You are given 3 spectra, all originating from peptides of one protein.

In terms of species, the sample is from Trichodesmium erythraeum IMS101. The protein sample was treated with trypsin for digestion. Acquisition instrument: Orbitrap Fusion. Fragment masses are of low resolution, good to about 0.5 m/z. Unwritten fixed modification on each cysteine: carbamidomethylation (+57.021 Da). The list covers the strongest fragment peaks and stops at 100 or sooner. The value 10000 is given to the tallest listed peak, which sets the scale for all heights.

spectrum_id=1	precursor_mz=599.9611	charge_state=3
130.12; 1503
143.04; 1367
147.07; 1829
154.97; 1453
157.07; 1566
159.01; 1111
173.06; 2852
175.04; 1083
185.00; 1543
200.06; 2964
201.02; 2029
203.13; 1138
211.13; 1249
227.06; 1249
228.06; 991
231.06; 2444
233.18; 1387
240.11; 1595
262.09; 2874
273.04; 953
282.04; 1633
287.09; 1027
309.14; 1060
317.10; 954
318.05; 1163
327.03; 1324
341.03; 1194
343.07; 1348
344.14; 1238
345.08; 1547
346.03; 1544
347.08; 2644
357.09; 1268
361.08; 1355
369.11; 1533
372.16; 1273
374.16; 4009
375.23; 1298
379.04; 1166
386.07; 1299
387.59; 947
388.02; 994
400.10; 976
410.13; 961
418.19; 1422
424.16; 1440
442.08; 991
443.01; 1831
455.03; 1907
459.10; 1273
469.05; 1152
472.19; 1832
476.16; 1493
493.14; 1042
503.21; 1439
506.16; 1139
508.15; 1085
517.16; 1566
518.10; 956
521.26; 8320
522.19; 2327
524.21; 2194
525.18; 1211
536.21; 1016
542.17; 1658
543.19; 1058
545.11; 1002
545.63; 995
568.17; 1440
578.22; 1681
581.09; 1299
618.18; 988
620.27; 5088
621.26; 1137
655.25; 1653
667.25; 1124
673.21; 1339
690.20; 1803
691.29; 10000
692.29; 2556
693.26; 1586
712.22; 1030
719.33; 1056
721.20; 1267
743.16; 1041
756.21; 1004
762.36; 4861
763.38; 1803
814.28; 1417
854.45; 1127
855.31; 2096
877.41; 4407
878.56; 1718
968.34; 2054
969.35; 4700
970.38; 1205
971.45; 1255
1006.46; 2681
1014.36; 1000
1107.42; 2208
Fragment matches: y1 +K at 147.07; y3 +GL at 317.10; y4 +G at 374.16; y5 +F at 521.26; y6 +V at 620.27; y8 +AA at 762.36; y9 +D at 877.41; y10 +E at 1006.46; b2 +QA at 200.06; b4 +VS at 386.07; y5-H2O at 503.21; b3-NH3 at 282.04; b4-NH3 at 369.11; b6-H2O at 542.17; b7-H2O at 673.21; b7 or y7 at 691.29; b11 or y11 at 1107.42; y4 M+1 at 375.23; y5 M+1 at 522.19; y6 M+1 at 621.26; y8 M+1 at 763.38; y9 M+1 at 878.56
Candidate: QAVSSSMTEDAAVFGGLK
Posterior probability: 99%

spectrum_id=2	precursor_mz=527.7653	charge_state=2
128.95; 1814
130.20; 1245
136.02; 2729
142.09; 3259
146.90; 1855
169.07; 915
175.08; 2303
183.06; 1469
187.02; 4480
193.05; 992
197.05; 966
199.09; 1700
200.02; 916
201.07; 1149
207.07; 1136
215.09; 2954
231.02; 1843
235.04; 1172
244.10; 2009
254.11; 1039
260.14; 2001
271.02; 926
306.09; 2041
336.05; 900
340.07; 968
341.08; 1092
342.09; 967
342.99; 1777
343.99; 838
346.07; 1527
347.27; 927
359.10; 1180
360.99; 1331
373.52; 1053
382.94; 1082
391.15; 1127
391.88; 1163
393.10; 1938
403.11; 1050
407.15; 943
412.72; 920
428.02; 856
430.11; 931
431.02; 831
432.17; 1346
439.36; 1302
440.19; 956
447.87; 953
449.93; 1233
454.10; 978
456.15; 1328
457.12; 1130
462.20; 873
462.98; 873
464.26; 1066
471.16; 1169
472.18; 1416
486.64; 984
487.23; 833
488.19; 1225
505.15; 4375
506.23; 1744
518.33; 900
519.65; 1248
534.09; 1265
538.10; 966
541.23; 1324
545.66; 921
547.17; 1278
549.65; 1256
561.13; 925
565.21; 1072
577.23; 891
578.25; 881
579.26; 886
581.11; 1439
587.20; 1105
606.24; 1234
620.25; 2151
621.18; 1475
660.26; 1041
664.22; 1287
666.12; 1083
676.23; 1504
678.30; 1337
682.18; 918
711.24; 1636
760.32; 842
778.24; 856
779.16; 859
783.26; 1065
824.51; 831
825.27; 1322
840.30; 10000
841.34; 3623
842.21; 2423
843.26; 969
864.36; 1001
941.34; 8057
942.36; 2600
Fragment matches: y2 +LK at 260.14; y3 +M at 391.15; y4 +N at 505.15; y5 +D at 620.25; y6 +Y at 783.26; y7 +G at 840.30; y8 +T at 941.34; b2 +IT at 215.09; b6 at 664.22; y4-NH3 at 488.19; b2-H2O at 197.05; b3-H2O at 254.11; b7-NH3 at 778.24; a2 at 187.02; a3 at 244.10; imm Y at 136.02; y4 M+1 at 506.23; y7 M+1 at 841.34; y8 M+1 at 942.36
Candidate: ITGYDNMLK
Posterior probability: 99%

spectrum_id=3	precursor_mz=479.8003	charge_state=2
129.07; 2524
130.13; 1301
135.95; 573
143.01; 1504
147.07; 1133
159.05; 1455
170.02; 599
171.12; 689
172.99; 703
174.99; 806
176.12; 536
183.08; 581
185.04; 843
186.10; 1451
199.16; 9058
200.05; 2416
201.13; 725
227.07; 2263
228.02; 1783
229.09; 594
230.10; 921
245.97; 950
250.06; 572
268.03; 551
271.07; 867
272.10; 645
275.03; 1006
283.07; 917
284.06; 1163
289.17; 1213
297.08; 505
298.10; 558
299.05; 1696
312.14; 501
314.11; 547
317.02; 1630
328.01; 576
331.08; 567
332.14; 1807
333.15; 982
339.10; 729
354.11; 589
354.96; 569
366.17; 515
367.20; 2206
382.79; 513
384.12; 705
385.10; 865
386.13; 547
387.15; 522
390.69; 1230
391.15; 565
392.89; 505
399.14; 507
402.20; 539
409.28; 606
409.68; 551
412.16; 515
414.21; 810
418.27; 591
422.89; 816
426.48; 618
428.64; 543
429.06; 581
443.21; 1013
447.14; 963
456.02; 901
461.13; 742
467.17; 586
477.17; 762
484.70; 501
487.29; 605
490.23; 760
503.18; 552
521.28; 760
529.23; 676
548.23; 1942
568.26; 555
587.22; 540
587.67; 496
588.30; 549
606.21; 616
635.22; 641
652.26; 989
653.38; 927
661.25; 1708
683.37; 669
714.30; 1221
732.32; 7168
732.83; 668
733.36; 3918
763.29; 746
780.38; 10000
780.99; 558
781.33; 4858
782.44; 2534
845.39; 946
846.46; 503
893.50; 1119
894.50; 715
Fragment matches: y1 +K at 147.07; y2 +K at 275.03; y3 +G at 332.14; y4 +D at 447.14; y5 +T at 548.23; y6 +L at 661.25; y7 +A at 732.32; y8 +I at 845.39; b2 +LI at 227.07; b3 +A at 298.10; y3-H2O at 314.11; y7-H2O at 714.30; a2 at 199.16; y8 M+1 at 846.46
Candidate: LIALTDGKK
Posterior probability: 99%

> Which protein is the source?
Nitrogenase molybdenum-iron protein beta chain (nifK, O84930).

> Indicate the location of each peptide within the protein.
QAVSSSMTEDAAVFGGLK (111-128), ITGYDNMLK (193-201), LIALTDGKK (204-212).

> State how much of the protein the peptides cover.
That is 36 of 512 residues, so 7%.